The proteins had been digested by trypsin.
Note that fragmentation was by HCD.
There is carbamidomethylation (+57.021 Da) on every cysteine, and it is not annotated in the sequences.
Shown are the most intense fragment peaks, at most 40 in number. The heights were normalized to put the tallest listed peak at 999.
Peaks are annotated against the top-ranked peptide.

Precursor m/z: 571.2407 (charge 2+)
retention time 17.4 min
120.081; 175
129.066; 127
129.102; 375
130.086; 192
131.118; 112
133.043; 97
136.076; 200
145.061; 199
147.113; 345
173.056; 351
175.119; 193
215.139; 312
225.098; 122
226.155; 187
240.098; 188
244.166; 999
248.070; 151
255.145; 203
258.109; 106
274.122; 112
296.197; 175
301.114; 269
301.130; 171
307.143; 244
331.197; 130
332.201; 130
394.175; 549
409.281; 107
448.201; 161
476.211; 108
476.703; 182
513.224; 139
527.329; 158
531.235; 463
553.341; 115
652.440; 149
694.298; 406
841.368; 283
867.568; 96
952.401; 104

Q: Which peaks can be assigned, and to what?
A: 147.11 = y1 +K, 307.14 = y2 +C, 394.18 = y3 +S, 531.24 = y4 +H, 694.30 = y5 +Y, 841.37 = y6 +F, 173.06 = b1 +(carb)-E, 301.11 = b2 +Q, 129.10 = y1-H2O, 130.09 = y1-NH3, 513.22 = y4-H2O, 952.40 = y7-NH3, 476.21 = y7-H2O++, 476.70 = y7-NH3++, 145.06 = a1, 225.10 = internal HS, 248.07 = internal SC, 301.13 = internal YH, 448.20 = internal FYH, 120.08 = imm F, 133.04 = imm C(cam), 136.08 = imm Y

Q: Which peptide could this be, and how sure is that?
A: (carb)-EQFYHSCK - 99%

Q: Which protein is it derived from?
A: CDK5 regulatory subunit-associated protein 3 (CDK5RAP3, Q96JB5), residues 159 to 166.

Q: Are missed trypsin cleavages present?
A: No missed sites.